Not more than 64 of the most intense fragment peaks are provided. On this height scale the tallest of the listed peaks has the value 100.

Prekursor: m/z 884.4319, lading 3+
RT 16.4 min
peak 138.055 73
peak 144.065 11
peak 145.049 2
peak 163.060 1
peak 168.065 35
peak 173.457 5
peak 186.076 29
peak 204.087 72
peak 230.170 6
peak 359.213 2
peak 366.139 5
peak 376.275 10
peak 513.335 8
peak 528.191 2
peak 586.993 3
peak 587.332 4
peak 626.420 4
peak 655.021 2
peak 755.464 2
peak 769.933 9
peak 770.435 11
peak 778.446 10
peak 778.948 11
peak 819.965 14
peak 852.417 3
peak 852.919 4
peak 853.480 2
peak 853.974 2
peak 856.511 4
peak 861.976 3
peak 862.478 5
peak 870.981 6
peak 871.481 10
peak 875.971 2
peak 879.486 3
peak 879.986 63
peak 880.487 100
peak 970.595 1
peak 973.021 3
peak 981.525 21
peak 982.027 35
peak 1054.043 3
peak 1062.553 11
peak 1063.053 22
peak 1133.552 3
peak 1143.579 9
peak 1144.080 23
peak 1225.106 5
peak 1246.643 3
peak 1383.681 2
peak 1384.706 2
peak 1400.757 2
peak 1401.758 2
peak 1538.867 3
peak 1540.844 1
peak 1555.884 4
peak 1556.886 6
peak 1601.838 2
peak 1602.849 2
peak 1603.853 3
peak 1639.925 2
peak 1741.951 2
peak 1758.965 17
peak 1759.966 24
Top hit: (+229.16)-ENN(+1095.40)LTELHK(+229.16)
Confidence: highly likely, 90%
Mods: a TMT 6/10/11-plex tag on the N-terminus, an N-glycan of composition HexNAc3Hex3 on N3 and a TMT 6/10/11-plex tag on K9
Formula: C104[13C]8H185N19[15N]2O51
Bond coverage: 6 of 8
Measured neutral mass: 2650.274 Da
Peak identities: Y1++ 13C (880.487), HexNAc fragment oxonium (138.055), HexNAc oxonium (204.087), Y1++ (879.986), HexNAc-2H2O oxonium (168.065), Y2++ 13C (982.027), HexNAc-H2O oxonium (186.076), Y1+ 13C (1759.966), Y4++ 13C (1144.080), Y3++ 13C (1063.053), Y2++ (981.525), Y1+ (1758.965), HexNAc fragment oxonium (144.065), Y0++ 13C (778.948), Y3++ (1062.553), y1+ (376.275), Y0++ (778.446), Y4++ (1143.579), y2+ (513.335), tag ion (230.170), Y0+ 13C (1556.886), HexHexNAc oxonium (366.139), y3+ (626.420), Y0+ (1555.884), y5+ (856.511), Y1+++ 13C (587.332), Y1+++ (586.993), b1+ (359.213), Hex2HexNAc oxonium (528.191), y4+ (755.464)

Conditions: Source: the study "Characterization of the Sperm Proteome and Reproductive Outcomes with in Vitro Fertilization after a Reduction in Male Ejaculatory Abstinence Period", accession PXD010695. Source organism: Homo sapiens. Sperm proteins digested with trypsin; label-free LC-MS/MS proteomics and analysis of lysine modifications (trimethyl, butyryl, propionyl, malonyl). The sample: material: sperm from semen; clinical group: normal. For digestion, trypsin was used. Precursors were fragmented using HCD; instrument: Orbitrap Fusion.